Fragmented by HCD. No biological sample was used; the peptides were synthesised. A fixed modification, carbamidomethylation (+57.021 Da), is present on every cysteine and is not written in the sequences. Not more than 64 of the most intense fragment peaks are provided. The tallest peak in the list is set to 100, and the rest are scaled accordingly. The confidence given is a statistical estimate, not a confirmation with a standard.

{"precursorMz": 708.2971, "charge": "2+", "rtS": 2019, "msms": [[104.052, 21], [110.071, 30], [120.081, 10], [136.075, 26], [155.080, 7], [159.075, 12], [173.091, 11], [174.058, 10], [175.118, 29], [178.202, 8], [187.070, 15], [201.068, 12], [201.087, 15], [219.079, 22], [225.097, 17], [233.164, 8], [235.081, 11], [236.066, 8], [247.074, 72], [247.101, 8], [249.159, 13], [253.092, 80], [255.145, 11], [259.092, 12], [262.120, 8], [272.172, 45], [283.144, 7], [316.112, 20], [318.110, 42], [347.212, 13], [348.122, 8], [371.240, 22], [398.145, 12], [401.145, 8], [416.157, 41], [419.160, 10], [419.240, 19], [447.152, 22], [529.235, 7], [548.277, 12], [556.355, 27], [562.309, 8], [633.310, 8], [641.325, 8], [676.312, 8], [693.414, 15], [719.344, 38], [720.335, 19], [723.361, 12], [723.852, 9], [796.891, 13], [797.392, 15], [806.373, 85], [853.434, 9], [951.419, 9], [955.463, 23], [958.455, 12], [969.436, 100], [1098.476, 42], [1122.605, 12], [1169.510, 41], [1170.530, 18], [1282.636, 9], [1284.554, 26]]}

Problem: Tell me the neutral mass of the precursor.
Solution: First m/z − 1.00728, then × 2: 1414.580 Da.

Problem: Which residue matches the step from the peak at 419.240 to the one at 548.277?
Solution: The gap is 129.037, which matches glutamate (E), residue mass 129.043.

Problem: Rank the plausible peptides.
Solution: MDAEYSGNEFPR
Match confidence: 99%

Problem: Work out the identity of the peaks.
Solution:
- 104.052: M immonium
- 120.081: F immonium
- 136.075: Y immonium
- 159.075: int(DA-CO)
- 173.091: int(AE-CO)
- 175.118: y(1)
- 187.070: int(DA)
- 201.087: int(AE)
- 219.079: a(2)
- 247.074: b(2)
- 255.145: y(2)-NH3
- 272.172: y(2)
- 316.112: int(DAE)
- 318.110: b(3)
- 419.160: a(4)
- 419.240: y(3)
- 447.152: b(4)
- 548.277: y(4)
- 719.344: y(6)
- 806.373: y(7)
- 951.419: y(8)-H2O
- 969.436: y(8)
- 1098.476: y(9)
- 1169.510: y(10)
- 1284.554: y(11)

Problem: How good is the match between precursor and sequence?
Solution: Error in ppm: -1.9 (calculated m/z 708.2984).